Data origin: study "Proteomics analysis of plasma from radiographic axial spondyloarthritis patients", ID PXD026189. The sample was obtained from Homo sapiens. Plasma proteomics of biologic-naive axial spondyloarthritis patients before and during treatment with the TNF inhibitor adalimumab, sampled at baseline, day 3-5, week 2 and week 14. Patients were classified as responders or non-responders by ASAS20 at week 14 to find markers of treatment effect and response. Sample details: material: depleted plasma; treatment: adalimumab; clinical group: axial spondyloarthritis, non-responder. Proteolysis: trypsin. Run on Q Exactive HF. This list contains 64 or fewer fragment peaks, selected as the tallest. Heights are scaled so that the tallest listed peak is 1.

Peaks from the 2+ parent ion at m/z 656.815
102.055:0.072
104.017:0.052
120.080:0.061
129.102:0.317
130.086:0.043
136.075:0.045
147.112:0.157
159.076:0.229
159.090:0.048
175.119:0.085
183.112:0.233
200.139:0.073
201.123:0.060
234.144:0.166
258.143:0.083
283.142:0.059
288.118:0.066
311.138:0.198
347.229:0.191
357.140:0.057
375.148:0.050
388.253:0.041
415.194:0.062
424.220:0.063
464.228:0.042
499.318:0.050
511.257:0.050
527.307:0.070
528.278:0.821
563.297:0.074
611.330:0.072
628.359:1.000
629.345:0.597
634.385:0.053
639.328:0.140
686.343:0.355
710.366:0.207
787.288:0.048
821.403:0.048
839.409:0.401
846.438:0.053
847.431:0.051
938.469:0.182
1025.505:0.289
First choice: unknown
Neutral mass: 1311.615 Da